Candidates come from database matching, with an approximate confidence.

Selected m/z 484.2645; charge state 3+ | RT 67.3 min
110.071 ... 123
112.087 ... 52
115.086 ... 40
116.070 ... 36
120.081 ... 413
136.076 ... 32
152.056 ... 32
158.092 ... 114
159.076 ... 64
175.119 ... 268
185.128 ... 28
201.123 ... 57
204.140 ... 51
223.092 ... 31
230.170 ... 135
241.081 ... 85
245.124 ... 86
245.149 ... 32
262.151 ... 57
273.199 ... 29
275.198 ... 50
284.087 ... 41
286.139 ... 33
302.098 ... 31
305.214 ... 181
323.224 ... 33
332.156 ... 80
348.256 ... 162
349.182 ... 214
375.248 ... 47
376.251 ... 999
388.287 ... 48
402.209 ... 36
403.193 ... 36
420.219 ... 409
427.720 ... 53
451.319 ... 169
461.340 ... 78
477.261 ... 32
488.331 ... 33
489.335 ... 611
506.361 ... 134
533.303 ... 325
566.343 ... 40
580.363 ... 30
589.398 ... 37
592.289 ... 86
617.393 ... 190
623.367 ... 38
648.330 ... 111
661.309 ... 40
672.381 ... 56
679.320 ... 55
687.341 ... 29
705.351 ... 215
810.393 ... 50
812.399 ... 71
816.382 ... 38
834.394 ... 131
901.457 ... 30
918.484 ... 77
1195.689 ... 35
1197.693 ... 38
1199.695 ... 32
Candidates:
1. (tmtpro)-ALQEGDLASSR, probability 0.99
Monoisotopic mass: 1449.7748 Da | Mass error: -2.2 ppm | Matched intensity: 68% | Bond coverage: 10 of 10 | From protein: Exocyst complex component 1 (EXOC1, Q9NV70) | Residues: 289-299 | Measured neutral mass: 1449.772 Da | Residues the ladder does not order: none
Matched peaks:
112.087  immonium R-NH3
158.092  y(1)-NH3
159.076  int. AS
175.119  y(1)
185.128  int. LA
245.124  y(2)-NH3
262.151  y(2)
284.087  int. EGD-H2O
286.139  int. GDL
302.098  int. EGD
305.214  whole tag
332.156  y(3)-NH3
348.256  a(1)
349.182  y(3)
376.251  b(1)
402.209  y(4)-H2O
403.193  y(4)-NH3
420.219  y(4)
461.340  a(2)
489.335  b(2)
533.303  y(5)
589.398  a(3)
617.393  b(3)
648.330  y(6)
687.341  y(7)-H2O
705.351  y(7)
816.382  y(8)-H2O
834.394  y(8)
901.457  b(6)-NH3
918.484  b(6)

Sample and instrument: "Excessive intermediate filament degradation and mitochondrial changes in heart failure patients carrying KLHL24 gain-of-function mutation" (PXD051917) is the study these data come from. organism=Homo sapiens. Digestion protease: trypsin. Instrument: Orbitrap Exploris 480; fragmentation: HCD.